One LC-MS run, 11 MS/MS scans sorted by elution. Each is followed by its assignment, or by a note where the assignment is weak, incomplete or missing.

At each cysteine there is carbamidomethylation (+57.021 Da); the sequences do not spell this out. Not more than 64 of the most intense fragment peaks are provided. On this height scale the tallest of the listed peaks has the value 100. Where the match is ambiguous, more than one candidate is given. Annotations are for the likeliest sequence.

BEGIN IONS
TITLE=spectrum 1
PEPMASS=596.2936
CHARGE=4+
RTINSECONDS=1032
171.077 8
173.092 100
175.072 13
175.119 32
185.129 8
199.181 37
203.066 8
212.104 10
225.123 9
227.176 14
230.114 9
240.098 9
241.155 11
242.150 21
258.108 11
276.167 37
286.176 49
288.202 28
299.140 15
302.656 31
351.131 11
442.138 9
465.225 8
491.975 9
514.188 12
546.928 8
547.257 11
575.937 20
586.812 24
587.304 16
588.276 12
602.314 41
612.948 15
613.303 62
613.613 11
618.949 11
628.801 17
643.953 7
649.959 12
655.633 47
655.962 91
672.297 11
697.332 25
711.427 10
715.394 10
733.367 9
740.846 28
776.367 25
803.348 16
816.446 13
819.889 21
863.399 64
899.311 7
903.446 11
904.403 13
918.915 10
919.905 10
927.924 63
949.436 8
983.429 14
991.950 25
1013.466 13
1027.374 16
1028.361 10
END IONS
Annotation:
173.092: b2
175.072: internal-SS
175.119: y1
185.129: internal-AL
199.181: internal-LL-CO
227.176: internal-LL
230.114: y4-NH3^2
240.098: internal-QE-H2O
242.150: internal-LQ
258.108: internal-QE
276.167: y2
286.176: b3
465.225: y12^3
546.928: y15^3
575.937: y16^3
613.303: y5
618.949: y17^3
628.801: y11^2
697.332: y12^2
733.367: b14^2
740.846: y13^2
776.367: y14^2
819.889: y15^2
863.399: y16^2
918.915: y17-H2O^2
927.924: y17^2
983.429: y18-NH3^2
991.950: y18^2
1013.466: y9
Plausible peptides:
#1 TALLQESSASHSRPSTDHAETR picked at isotope +1 99%
Protein: Phosphatidylinositol-4,5-bisphosphate 4-phosphatase (EmuJ_000284000, A0A068XZ18); Residues: 5-26

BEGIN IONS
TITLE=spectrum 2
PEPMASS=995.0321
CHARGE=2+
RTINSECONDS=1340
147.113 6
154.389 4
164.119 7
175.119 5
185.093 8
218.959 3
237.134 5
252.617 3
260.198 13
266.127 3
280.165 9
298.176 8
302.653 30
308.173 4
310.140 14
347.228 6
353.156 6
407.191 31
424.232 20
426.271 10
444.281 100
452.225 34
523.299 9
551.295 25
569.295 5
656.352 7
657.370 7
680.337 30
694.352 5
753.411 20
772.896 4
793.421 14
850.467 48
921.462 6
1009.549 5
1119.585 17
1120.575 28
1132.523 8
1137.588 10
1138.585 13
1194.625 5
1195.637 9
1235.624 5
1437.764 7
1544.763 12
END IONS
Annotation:
147.113: y1
185.093: internal-PS
237.134: internal-HV
260.198: y2
266.127: internal-GAH
280.165: internal-PSI-H2O
298.176: internal-PSI
308.173: internal-AHV
310.140: internal-PPD
347.228: y3
353.156: internal-SGAH
407.191: internal-PPPD
424.232: a5
426.271: y4-H2O
444.281: y4
452.225: b5
523.299: a6
551.295: b6
569.295: b11^2
656.352: y6
680.337: b7
753.411: y7
793.421: b8
850.467: y8
1119.585: b11-H2O
1120.575: b11-NH3
1137.588: b11
1138.585: b11 iso1
1194.625: y11
1195.637: y11 iso1
Plausible peptides:
#1 VSGAHVEISKEPPPDPSIK picked at isotope +2 99%
Protein: Far upstream fuse binding protein (A0A068Y9H3); Residues: 257-275

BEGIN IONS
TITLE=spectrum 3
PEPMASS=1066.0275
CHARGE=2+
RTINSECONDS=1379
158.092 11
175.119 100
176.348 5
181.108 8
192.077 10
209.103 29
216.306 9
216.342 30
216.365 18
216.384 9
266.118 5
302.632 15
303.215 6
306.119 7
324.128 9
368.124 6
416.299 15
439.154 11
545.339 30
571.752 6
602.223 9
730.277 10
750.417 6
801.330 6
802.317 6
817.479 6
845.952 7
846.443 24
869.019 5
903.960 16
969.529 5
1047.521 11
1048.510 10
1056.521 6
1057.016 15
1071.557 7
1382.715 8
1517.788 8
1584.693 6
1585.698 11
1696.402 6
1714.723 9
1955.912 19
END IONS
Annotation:
158.092: y1-NH3
175.119: y1
181.108: a2
209.103: b2
303.215: y2
306.119: b3-H2O
324.128: b3
416.299: y3
439.154: b4
545.339: y4
602.223: b5
730.277: b6
801.330: b7
845.952: y14^2
1056.521: p-NH3^2
1057.016: p-NH3^2 iso1
1382.715: y12-NH3
1584.693: b14
1585.698: b14 iso1
Plausible peptides:
#1 AHDDYQAQLAAERDEIKR picked at isotope +2 75%
#2 AHDDYQAQ[Deamidated]LAAERDEIKR picked at isotope +1 20%
A deamidated peptide is hard to tell from a heavier isotope of the unmodified one.
Protein: Lamin (EmuJ_000973400, A0A068YFE8); Residues: 380-397

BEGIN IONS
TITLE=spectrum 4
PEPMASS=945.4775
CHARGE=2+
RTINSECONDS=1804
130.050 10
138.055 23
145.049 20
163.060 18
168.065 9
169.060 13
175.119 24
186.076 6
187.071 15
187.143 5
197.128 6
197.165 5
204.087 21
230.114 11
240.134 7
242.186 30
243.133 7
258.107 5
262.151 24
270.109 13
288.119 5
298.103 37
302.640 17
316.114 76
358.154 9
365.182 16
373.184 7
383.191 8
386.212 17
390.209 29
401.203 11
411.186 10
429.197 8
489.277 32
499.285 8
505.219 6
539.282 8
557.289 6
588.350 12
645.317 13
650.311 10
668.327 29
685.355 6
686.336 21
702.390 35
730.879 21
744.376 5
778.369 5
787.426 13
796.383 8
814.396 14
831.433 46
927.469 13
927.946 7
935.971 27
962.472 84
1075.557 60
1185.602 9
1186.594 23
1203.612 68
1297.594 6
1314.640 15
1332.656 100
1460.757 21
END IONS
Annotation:
169.060: b2-H2O
175.119: y1
187.071: b2
230.114: internal-EQ-CO
242.186: internal-LK
243.133: internal-EL
258.107: internal-EQ
262.151: y2
288.119: a3
298.103: b3-H2O
316.114: b3
373.184: y3-NH3
390.209: y3
401.203: a4
411.186: b4-H2O
429.197: b4
489.277: y4
499.285: internal-LKEQ
539.282: b5-H2O
557.289: b5
588.350: y5
668.327: b6-H2O
685.355: y6-NH3
686.336: b6
702.390: y6
730.879: y12^2
787.426: y13^2
796.383: b7-H2O
814.396: b7
831.433: y7
927.469: b8
935.971: p-H2O^2
962.472: y8
1075.557: y9
1185.602: y10-H2O
1186.594: y10-NH3
1203.612: y10
1314.640: y11-H2O
1332.656: y11
1460.757: y12
Plausible peptides:
#1 EGELKEQLMENVVQSR picked at isotope +1 99%
Protein: Expressed protein (EmuJ_000990300, A0A068YFT6); Residues: 242-257

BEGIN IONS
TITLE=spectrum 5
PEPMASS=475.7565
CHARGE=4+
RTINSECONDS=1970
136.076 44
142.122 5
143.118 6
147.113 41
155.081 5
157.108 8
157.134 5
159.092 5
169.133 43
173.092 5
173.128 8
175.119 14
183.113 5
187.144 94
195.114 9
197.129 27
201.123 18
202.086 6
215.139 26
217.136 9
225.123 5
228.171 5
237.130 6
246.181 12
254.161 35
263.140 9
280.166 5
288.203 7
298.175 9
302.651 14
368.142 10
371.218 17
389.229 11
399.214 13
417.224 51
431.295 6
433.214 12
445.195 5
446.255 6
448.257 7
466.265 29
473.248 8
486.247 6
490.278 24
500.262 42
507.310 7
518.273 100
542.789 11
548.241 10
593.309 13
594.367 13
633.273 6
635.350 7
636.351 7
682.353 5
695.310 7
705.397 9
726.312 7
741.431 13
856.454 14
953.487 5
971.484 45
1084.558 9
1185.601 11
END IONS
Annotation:
136.076: immonium Y
147.113: y1
169.133: internal-PV-CO
173.128: internal-VT-CO
183.113: internal-VT-H2O
187.144: internal-TL-CO
197.129: internal-PV
201.123: internal-VT
215.139: internal-TL
225.123: y4-NH3^2
228.171: y2-H2O
246.181: y2
254.161: b2
263.140: internal-YV
280.166: internal-TPV-H2O
298.175: internal-TPV
371.218: y6^2
389.229: a3
399.214: b3-H2O
417.224: b3
445.195: internal-TLDD
448.257: y4-H2O
466.265: y4
486.247: y8^2
490.278: a4
500.262: b4-H2O
518.273: b4
542.789: y9^2
593.309: y10^2
594.367: y5
741.431: y6
856.454: y7
971.484: y8
1084.558: y9
1185.601: y10
Plausible peptides:
#1 RPYTPVTLDDFKGYVK picked at isotope +1 99%
Protein: NADH cytochrome b5 reductase 3 (EmuJ_000865900, A0A068YCN9); Residues: 123-138

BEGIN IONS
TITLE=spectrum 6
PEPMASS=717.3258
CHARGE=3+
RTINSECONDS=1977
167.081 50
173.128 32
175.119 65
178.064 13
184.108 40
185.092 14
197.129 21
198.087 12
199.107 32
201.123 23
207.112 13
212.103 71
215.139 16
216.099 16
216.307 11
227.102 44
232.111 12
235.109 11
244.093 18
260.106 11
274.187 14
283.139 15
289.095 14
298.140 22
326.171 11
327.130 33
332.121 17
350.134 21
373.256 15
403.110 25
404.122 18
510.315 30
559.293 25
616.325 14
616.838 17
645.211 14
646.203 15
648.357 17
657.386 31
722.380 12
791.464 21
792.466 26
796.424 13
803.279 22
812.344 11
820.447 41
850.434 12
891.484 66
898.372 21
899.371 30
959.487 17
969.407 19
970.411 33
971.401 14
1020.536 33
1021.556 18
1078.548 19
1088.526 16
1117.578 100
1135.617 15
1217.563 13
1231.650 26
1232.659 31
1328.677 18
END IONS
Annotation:
175.119: y1
232.111: a2
260.106: b2
274.187: y2
298.140: internal-PEA
373.256: y3
403.110: b3-NH3
404.122: internal-CQD
510.315: y4
559.293: y9^2
645.211: b5-H2O
646.203: b5-NH3
657.386: y5
803.279: b7-H2O
820.447: y6
891.484: y7
1020.536: y8
1117.578: y9
1328.677: y11
Plausible peptides:
#1 QMCQDASPNPEAYFHVVR picked at isotope +1 99%
Protein: 3 oxoacyl acyl carrier protein reductase (EmuJ_000792800, A0A068YAR5); Residues: 86-103

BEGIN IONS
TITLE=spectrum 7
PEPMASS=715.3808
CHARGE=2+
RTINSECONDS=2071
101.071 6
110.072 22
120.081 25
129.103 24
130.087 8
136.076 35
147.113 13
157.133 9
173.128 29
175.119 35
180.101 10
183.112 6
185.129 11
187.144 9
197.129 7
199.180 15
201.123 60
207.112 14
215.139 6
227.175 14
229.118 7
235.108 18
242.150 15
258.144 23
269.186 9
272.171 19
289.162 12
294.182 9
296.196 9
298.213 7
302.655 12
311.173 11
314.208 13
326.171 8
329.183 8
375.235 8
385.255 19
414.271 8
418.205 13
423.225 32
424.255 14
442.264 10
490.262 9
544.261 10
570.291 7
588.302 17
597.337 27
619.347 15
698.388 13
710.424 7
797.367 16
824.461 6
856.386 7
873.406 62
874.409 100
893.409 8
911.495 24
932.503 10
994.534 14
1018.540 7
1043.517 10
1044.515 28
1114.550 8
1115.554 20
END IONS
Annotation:
173.128: a2
175.119: y1
183.112: b2-H2O
201.123: b2
242.150: internal-LAG
289.162: y2
296.196: b3-H2O
298.213: internal-LLA
314.208: b3
414.271: a5
418.205: y3
424.255: b5-H2O
442.264: b5
856.386: y8-NH3
873.406: y8
874.409: y8 iso1
1043.517: y10
1044.515: y10 iso1
1114.550: y11
1115.554: y11 iso1
Plausible peptides:
#1 SLLAGLPSVGDENR picked at isotope +2 99%
Protein: Surfeit locus protein 4 (EmuJ_000896600, A0A068YG50); Residues: 147-160

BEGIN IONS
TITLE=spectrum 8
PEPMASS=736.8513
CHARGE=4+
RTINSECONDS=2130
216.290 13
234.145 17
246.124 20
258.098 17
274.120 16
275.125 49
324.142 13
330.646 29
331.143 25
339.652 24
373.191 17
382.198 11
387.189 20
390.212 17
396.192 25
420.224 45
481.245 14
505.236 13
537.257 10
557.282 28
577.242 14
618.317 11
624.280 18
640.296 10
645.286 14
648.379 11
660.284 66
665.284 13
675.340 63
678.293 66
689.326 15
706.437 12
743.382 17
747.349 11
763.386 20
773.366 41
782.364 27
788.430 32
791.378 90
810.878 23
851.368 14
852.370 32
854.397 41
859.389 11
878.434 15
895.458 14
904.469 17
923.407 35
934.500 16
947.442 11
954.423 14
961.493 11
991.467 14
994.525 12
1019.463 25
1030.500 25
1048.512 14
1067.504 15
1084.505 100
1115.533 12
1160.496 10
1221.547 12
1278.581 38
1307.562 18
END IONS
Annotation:
234.145: y2
246.124: internal-SW-CO
274.120: internal-SW
275.125: b2
324.142: internal-HW
330.646: b7-H2O^2
339.652: b7^2
387.189: b8-H2O^2
396.192: b8^2
420.224: y3
481.245: b10^2
557.282: y4
577.242: b6
660.284: b7-H2O
665.284: internal-PEDSVH
678.293: b7
689.326: y12^2
743.382: y6
763.386: a8
773.366: b8-H2O
782.364: y13^2
791.378: b8
810.878: y14^2
854.397: y15^2
904.469: b9
947.442: y16^2
961.493: b10
1019.463: y18^2
1030.500: b11-H2O
1048.512: b11
1067.504: y19-NH3^2
1084.505: y9
1221.547: y10
1278.581: y11
Plausible peptides:
#1 HHSTGGTLLGSWSGWVGHPEDSVHWSK picked at isotope +3 99%
Protein: Glucosidase 2 subunit beta (EmuJ_000532800, A0A068Y6W2); Residues: 325-351

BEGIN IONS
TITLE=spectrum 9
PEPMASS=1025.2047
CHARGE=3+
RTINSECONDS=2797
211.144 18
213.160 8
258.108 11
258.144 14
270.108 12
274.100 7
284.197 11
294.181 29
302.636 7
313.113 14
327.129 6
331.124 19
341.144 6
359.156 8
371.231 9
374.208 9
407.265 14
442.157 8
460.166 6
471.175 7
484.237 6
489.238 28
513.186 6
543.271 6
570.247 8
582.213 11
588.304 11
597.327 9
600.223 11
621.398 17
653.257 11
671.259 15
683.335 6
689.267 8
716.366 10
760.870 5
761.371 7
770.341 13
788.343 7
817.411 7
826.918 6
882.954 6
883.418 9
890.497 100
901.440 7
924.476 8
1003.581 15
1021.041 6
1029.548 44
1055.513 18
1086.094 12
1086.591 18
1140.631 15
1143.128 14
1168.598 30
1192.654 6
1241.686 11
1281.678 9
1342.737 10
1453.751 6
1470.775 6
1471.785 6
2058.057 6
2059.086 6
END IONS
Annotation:
211.144: internal-LP
213.160: internal-VL
258.108: b3
258.144: internal-SAV
270.108: internal-PGD
284.197: internal-AVL
294.181: y2
331.124: internal-GTGD
341.144: b4-H2O
359.156: b4
371.231: internal-SAVL
374.208: internal-PIY
407.265: y3
484.237: internal-PGDTL
513.186: b6-H2O
588.304: internal-PIYDV
597.327: internal-PGDTLL
600.223: b7-H2O
621.398: y5
671.259: b8-H2O
689.267: b8
770.341: b9-H2O
788.343: b9
883.418: b10-H2O
890.497: y8
901.440: b10
924.476: y16^2
1003.581: y9
1021.041: y18-NH3^2
1029.548: y18^2
1086.094: y19^2
1086.591: y19^2 iso1
1140.631: y10
1168.598: b23^2
1241.686: y11
1342.737: y12
1453.751: y13-NH3
1470.775: y13
1471.785: y13 iso1
2058.057: y18
Plausible peptides:
#1 AEGTGDSAVLLPIYDVQTTHIPGDTLLFK picked at isotope +2 99%
Protein: Ig-like (EmuJ_000318750, A0A068Y247); Residues: 169-197

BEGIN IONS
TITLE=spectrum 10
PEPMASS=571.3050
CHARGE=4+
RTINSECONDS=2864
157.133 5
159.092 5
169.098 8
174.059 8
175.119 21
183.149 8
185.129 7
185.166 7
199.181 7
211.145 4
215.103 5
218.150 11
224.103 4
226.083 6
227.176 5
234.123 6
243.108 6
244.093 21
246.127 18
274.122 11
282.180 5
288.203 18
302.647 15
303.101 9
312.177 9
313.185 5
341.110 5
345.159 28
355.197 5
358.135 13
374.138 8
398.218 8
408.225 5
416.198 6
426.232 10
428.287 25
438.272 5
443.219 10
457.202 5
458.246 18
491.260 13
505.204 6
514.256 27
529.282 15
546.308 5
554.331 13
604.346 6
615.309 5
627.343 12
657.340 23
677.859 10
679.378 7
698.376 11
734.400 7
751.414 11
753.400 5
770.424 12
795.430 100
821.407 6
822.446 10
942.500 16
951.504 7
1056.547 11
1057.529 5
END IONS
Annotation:
157.133: internal-IA-CO
169.098: internal-PA
175.119: y1
185.129: internal-IA
199.181: internal-LL-CO
215.103: internal-VD
227.176: internal-LL
243.108: internal-QN
244.093: internal-DQ
246.127: a2
274.122: b2
282.180: internal-PAI
312.177: y2
313.185: internal-LAQ
345.159: b3
358.135: internal-DQN
398.218: y7^2
443.219: y3
457.202: internal-VDQN
458.246: b4
505.204: internal-DQNF
514.256: y4
529.282: b5
627.343: y5
657.340: b6
698.376: y6
753.400: b7-NH3
770.424: b7
795.430: y7
942.500: y8
1056.547: y9
Plausible peptides:
#1 CIALAQLLVDQNFPAIAMHR picked at isotope +1 98%
Protein: RNA helicase (EmuJ_000546900, A0A068Y0Y7); Residues: 299-318

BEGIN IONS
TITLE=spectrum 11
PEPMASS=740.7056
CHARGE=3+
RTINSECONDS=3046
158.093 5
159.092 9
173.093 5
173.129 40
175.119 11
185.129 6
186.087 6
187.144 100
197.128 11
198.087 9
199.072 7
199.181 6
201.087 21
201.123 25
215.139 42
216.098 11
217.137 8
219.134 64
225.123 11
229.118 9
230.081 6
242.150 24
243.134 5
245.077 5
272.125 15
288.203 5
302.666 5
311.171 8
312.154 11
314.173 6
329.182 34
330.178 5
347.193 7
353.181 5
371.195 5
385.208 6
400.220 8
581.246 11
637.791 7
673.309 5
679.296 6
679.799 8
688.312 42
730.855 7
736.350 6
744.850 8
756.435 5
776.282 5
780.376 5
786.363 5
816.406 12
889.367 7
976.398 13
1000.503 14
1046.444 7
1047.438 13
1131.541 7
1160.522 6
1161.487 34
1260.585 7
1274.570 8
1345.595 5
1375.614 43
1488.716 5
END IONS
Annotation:
158.093: internal-NA-CO
173.093: internal-AE-CO
185.129: internal-IA
186.087: internal-NA
187.144: a2
197.128: b2-H2O
198.087: internal-QS-H2O
201.087: internal-AE
201.123: y2-H2O
215.139: b2
216.098: internal-QS
219.134: y2
225.123: internal-EL-H2O
229.118: internal-DI
242.150: internal-LQ
243.134: internal-EL
245.077: internal-ED
272.125: internal-AAE
311.171: b3-H2O
312.154: b3-NH3
314.173: internal-AEL
329.182: b3
347.193: y3
353.181: internal-ELQ-H2O
371.195: internal-ELQ
385.208: internal-IAAE
400.220: b4
679.296: b12-H2O^2
679.799: b12-NH3^2
688.312: b12^2
736.350: b13-NH3^2
744.850: b13^2
756.435: b7
780.376: b14^2
1000.503: b9
1131.541: b10
1260.585: b11
1375.614: b12
1488.716: b13
Plausible peptides:
#1 TLNASLREDMEDIAAELQSI picked at isotope +1 90%
Protein: Tropomyosin 2 (tpm2, B8ZWJ6); Residues: 232-251

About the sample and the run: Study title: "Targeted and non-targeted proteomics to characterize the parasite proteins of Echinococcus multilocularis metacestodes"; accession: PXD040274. This one is from Echinococcus multilocularis. The study characterises the proteome of in vitro grown Echinococcus multilocularis metacestodes, comparing vesicle tissue, vesicle fluid and conditioned culture medium, plus vesicle fluid from infected mice, and uses targeted proteomics to follow uptake of HA-tagged antigen B subunits. Proteins were proteolysed with trypsin. Precursors were fragmented using HCD.